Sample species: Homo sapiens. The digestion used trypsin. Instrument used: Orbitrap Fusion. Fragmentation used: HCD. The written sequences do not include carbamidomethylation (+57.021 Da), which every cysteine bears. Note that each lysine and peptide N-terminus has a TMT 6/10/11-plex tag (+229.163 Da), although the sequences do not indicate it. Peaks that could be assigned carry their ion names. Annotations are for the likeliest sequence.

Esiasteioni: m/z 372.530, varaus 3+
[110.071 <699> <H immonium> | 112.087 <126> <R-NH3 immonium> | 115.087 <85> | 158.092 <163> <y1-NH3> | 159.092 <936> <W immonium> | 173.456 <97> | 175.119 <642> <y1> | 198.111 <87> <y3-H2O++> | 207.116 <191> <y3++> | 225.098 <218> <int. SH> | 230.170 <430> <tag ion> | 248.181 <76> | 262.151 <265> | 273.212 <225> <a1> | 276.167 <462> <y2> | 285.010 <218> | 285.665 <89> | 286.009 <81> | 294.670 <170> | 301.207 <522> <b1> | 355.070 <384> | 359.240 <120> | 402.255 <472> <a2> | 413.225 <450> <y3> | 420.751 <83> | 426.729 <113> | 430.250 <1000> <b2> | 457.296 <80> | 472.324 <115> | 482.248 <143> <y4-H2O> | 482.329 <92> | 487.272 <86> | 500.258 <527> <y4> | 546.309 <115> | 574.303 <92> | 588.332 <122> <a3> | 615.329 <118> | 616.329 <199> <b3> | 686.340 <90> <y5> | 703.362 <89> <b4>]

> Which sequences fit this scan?
AEWSHTR
Match confidence: fairly confident
Alternatives: -

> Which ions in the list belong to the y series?
y1, y2, y3, y4 and y5.

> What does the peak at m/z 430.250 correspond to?
Identity of m/z 430.250: b2 - the first 2 residues (AE), charge 1+.

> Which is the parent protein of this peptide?
Conserved oligomeric Golgi complex subunit 5 (COG5, Q9UP83), residues 798 to 804.

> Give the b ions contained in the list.
b1, b2, b3 and b4.